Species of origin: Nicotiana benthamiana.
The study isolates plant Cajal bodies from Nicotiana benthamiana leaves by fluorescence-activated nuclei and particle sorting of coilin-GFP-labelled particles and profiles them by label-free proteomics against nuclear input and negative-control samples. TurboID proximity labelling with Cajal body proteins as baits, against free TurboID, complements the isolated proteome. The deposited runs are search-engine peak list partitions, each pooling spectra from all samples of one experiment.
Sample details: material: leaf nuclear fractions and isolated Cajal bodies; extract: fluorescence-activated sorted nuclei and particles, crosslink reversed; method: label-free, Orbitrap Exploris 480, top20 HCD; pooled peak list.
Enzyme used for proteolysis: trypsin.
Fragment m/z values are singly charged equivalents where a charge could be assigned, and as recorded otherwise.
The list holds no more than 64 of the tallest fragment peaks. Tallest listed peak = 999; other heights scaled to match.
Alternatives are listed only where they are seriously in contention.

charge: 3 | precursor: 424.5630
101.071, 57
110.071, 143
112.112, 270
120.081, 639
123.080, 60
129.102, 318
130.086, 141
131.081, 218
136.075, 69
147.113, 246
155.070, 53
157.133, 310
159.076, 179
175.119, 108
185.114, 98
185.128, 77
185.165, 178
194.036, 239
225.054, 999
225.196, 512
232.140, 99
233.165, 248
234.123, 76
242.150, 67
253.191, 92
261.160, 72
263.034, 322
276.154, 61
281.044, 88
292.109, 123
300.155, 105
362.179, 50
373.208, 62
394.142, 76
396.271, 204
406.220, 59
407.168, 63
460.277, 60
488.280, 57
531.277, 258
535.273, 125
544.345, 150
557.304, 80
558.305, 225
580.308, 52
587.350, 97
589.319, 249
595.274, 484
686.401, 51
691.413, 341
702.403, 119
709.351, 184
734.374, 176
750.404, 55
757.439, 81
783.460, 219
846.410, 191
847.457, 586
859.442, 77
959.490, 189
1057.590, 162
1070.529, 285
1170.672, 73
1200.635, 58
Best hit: ALQIHEEIYR [0.99]
PTMs: none
Elemental formula: C57H90N16O17
Calculated monoisotopic mass: 1270.6670 Da
Error: +0.1 ppm
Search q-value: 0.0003
Observed mass: 1270.667 Da
Order taken from the database: E7-Y9
What each peak is:
101.071  imm Q
110.071  imm H
136.075  imm Y
157.133  a_2
175.119  y_1
185.128  b_2
535.273  y_8-H2O++
580.308  y_4
709.351  y_5
846.410  y_6
959.490  y_7
1070.529  y_8-NH3
1200.635  y_9